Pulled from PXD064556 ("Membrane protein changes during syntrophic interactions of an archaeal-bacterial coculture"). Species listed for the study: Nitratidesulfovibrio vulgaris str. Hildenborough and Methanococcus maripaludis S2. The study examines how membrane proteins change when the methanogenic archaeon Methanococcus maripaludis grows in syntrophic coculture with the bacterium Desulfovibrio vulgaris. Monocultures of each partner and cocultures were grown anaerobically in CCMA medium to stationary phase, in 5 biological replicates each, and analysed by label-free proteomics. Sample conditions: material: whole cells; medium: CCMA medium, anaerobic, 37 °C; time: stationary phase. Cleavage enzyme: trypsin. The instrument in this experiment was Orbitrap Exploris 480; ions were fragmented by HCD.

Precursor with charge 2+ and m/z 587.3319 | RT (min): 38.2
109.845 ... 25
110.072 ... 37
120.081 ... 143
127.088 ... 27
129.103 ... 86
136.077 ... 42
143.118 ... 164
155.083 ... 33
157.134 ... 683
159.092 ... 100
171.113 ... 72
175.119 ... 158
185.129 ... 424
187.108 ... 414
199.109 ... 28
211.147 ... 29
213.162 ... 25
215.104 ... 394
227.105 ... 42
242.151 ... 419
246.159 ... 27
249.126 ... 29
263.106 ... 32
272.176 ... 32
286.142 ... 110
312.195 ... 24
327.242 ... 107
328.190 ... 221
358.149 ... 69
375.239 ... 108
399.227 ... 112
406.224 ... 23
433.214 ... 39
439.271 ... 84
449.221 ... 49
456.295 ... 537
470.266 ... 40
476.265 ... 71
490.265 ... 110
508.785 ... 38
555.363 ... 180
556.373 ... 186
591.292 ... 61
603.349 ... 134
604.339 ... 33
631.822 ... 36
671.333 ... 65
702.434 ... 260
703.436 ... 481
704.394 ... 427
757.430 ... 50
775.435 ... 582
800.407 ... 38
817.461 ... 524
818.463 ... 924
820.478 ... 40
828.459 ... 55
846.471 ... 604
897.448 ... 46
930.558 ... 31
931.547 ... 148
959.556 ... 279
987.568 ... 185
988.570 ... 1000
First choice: DVLAATLDSLR 0.99
Chemical formula: C50H88N14O18; Calculated monoisotopic mass: 1172.6401 Da; Backbone bonds with an ion: 8 of 10; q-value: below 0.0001; Taxon: Nitratidesulfovibrio vulgaris; Stretches of unproven order: D1-V2, S9-L10
Interpreted peaks: 175.12 y1, 187.11 a2, 215.10 b2, 328.19 b3, 375.24 y3, 399.23 b4, 470.27 b5, 490.27 y4, 603.35 y5, 704.39 y6, 757.43 y7-H2O, 775.44 y7, 828.46 y8-H2O, 846.47 y8, 959.56 y9
Probable second peptide in the scan: ALGLDFVPLAR (2+, m/z 586.35): 185.13 b2, 242.15 b3, 246.16 y2, 456.30 y4, 555.36 y5, 702.43 y6, 817.46 y7, 987.57 y9